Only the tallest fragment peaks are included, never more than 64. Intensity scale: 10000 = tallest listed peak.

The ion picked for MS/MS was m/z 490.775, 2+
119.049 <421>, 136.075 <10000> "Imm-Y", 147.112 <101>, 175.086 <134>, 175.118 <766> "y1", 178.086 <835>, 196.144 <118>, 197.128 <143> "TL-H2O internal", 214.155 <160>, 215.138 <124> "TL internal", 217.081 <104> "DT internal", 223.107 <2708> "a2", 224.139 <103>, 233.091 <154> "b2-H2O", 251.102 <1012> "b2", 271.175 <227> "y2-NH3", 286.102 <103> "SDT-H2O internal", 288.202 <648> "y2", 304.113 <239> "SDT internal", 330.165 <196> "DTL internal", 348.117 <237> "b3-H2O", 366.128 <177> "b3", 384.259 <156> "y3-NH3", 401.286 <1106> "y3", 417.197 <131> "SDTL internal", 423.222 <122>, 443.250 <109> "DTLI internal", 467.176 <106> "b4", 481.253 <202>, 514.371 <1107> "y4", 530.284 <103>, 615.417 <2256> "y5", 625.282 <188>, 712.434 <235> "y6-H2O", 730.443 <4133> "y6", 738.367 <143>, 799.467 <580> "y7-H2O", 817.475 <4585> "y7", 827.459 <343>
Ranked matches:
- YSDTLILR (confidence 0.99)
Modifications: none
Calculated monoisotopic mass: 979.5338 Da
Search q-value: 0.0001
Protein match: Large ribosomal subunit protein uL2c (rpl2, P06378)
Residues: 265-272
Protein's organism: Marchantia polymorpha
Measured neutral mass: 979.535 Da

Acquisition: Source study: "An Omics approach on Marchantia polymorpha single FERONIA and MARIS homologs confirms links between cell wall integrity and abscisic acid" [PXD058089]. The sample comes from Marchantia polymorpha. The study compares Marchantia polymorpha knock-down mutants of the FERONIA homolog (Mpfer-1) and the MARIS homolog (Mpmri-1) with wild-type Tak-1 and Tak-2 by transcriptomics and proteomics. It asks how these cell wall integrity components regulate defense and abscisic acid responses. Protease for the digest: trypsin. The measurements used Q Exactive Plus as the mass spectrometer and HCD for fragmentation.